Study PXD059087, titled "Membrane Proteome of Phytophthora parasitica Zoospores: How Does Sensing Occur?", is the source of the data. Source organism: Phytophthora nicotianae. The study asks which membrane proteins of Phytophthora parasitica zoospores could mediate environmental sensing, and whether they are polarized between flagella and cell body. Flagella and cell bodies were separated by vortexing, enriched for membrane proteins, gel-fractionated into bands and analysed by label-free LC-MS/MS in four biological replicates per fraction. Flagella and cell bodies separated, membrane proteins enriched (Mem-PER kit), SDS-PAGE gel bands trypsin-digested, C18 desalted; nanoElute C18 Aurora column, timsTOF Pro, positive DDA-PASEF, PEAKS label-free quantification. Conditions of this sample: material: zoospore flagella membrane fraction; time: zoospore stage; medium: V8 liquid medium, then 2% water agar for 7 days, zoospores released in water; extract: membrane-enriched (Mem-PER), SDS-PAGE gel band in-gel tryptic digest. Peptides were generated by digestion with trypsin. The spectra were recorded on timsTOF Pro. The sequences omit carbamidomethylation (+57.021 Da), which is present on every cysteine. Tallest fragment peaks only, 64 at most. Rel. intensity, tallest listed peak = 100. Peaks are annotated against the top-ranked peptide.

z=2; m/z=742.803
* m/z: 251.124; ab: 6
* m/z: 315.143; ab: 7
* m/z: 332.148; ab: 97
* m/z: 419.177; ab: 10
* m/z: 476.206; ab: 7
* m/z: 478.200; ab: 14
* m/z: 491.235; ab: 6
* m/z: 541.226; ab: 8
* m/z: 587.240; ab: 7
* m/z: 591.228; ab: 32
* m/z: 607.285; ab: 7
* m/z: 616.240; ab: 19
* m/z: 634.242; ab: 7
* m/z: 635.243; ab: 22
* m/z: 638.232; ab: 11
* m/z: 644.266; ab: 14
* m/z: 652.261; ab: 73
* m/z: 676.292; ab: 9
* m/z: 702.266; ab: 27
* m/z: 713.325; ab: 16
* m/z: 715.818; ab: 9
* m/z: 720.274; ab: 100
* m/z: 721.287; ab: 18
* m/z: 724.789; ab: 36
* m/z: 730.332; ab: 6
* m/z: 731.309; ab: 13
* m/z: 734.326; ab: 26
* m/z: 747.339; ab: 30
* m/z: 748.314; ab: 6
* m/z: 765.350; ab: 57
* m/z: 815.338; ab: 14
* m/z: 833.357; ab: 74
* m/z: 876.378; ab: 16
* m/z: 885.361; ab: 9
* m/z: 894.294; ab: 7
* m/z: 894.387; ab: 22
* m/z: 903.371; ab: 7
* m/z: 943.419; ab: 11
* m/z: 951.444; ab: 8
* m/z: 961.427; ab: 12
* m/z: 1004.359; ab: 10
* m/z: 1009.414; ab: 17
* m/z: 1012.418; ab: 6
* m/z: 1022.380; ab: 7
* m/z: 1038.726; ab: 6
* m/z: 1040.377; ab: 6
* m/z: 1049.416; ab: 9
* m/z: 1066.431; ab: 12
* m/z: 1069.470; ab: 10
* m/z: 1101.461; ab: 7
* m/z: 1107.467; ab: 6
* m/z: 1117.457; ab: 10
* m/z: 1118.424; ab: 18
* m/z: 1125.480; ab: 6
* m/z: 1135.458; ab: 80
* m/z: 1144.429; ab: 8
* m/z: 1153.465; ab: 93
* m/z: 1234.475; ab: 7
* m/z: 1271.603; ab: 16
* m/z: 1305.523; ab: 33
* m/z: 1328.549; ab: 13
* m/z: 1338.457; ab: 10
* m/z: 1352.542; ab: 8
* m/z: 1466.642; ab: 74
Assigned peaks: 720.274: y7; 332.148: y3; 1153.465: b11; 1135.458: b11-18; 833.357: y8; 652.261: b6; 765.350: b7; 591.228: y6; 747.339: b7-18; 702.266: y7-18; 894.387: b8; 635.243: b6-17; 1009.414: b9; 876.378: b8-18; 815.338: y8-18; 1066.431: b10; 961.427: y9; 943.419: y9-18; 419.177: y4; 1049.416: b10-17; 634.242: b6-18; 476.206: y5; 1101.461: y11-18; 1125.480: a11; 748.314: b7-17
Likeliest peptide: YSDGTQIEDGSPTD
Match probability: 0.99
Mods: none; Theoretical neutral mass: 1483.5951 Da; Matched intensity: 62%; Backbone bonds with an ion: 7 of 13; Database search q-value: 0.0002; Precursor neutral mass: 1483.591 Da; Peptide ends: one end was not made by the enzyme; Order not shown by the fragments: Y1-T5, P12-D14